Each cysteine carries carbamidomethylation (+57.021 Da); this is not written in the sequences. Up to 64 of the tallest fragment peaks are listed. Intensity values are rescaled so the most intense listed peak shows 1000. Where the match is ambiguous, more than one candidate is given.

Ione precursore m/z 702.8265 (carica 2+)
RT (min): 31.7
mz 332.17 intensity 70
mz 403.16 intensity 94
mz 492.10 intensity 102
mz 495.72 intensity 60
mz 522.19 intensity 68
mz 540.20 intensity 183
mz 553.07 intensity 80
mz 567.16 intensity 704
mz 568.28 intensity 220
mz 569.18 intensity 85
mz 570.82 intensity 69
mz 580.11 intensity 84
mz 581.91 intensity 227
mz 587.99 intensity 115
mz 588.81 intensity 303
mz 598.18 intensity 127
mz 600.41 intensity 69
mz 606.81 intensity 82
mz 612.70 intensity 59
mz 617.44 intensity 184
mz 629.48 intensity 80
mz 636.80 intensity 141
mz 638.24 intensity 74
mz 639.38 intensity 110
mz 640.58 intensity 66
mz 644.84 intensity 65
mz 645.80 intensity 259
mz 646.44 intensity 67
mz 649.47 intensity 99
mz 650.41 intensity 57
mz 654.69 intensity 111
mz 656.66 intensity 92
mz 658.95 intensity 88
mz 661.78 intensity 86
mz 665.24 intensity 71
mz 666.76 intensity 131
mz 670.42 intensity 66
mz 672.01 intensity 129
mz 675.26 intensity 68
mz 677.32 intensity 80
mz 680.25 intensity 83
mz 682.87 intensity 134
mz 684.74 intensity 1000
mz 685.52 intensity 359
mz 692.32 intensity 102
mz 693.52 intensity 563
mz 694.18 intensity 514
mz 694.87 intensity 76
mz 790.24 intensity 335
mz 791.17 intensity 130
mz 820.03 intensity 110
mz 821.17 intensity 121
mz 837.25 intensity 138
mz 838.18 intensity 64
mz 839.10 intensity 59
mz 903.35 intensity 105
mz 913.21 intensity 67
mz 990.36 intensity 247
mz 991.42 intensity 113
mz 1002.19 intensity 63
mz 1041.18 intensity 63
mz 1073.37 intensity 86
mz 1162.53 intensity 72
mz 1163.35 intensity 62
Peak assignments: y3 = 332.17, y4 = 403.16, y5 = 540.20, y7 = 790.24, y8 = 903.35, y9 = 990.36, y9^2+ = 495.72, y10^2+ = 553.07, y11 = 1162.53, y11^2+ = 581.91, y12^2+ = 617.44, b10 = 1002.19, b11 = 1073.37, y5-H2O = 522.19, b7-NH3 = 598.18, parent-H2O^2+ = 693.52, y7 13C = 791.17, y9 13C = 991.42, y11 13C = 1163.35
Peptide candidates:
1) GNAGDSLSYHAGQK	almost certain, 99%
PTMs: none
Molecular formula: C58H89N19O22
Theoretical neutral mass: 1403.6430 Da
Precursor error: -3.2 ppm
Intensity explained: 30%

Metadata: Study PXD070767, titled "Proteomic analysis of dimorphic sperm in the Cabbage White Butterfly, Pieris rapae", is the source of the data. Sampled organism(s): Pieris rapae rapae. Recorded for this sample: health: wild-caught adult male. Cleaved with trypsin. The instrument was Orbitrap Fusion Lumos, and the fragmentation method was CID. MS2 resolution: low (0.5 m/z tolerance).